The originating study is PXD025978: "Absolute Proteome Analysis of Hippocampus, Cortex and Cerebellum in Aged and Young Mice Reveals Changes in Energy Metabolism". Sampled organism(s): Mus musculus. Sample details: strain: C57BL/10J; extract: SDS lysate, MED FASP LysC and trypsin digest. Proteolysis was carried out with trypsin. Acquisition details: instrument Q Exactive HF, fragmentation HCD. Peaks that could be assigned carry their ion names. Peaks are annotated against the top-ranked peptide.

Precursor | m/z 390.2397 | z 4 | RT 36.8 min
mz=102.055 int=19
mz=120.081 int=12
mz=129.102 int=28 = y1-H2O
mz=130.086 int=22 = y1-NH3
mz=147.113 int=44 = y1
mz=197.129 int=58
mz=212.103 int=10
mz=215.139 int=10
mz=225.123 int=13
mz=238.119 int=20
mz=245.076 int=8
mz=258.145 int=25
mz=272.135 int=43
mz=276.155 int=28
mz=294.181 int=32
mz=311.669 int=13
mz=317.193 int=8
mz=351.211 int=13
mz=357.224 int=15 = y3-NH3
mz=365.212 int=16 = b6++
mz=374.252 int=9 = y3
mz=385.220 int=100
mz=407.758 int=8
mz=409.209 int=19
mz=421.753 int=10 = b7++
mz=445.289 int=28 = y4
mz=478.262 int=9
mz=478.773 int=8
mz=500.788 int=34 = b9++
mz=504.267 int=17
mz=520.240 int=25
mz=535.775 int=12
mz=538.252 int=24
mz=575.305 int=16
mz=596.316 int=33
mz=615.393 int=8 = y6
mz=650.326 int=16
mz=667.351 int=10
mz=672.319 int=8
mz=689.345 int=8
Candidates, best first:
* RRPYGVITGLAARK: near certain
Modified residues: none | Monoisotopic mass: 1556.9263 Da | Mass error: +2.2 ppm | Bonds covered: 7 of 13 | Species: Mus musculus